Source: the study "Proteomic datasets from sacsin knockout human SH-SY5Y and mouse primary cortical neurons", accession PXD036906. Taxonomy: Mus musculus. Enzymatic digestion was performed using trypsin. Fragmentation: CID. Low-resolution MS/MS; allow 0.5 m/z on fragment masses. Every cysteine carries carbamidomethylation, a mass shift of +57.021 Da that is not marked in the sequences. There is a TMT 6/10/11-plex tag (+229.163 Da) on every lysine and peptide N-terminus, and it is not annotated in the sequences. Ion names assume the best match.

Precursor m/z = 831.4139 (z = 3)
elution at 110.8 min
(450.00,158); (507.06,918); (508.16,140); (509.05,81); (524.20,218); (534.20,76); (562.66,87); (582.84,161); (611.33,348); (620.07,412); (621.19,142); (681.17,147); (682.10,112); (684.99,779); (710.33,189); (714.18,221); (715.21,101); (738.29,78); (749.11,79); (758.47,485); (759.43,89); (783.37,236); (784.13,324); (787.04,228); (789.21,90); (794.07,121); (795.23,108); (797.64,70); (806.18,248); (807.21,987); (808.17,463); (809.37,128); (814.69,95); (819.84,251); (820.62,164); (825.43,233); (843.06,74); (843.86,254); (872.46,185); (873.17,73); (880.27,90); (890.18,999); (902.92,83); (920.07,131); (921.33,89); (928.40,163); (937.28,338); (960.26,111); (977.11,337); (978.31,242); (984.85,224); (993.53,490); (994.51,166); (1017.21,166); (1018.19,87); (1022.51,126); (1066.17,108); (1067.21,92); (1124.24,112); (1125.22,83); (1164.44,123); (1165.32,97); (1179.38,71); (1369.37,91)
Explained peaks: 450.00: y3 +CDR, 507.06: y4 +G, 620.07: y5 +I, 749.11: y6 +E, 806.18: y7 +G, 920.07: y8 +N, 977.11: y9 +G, 1124.24: y10 +F, 562.66: y10++, 738.29: y13++ +FGF, 843.06: y15++ +PL, 524.20: b2 +FF, 807.21: b5 +PSV, 1164.44: b8 +PLF, 611.33: b9++ +G, 684.99: b10++ +F, 758.47: b11++ +F, 787.04: b12++ +G, 872.46: b14++ +NG, 937.28: b15++ +E, 993.53: b16++ +I, 960.26: y9-NH3, 789.21: b5-H2O or y7-NH3, 825.43: precursor-H2O+++, 508.16: y4 iso1, 808.17: b5 iso1, 1125.22: y10 iso1, 1165.32: b8 iso1
Best candidate: FFPSVPLFGFFGNGEIGCDR
Match confidence: 0.99
Other candidates: -
Modifications: only the fixed ones
Precursor error: +0.1 ppm
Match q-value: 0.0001
Species: Mus musculus
Observed mass: 2491.220 Da
Stretches of unproven order: F1-F2, P3-V5, P6-L7, C18-R20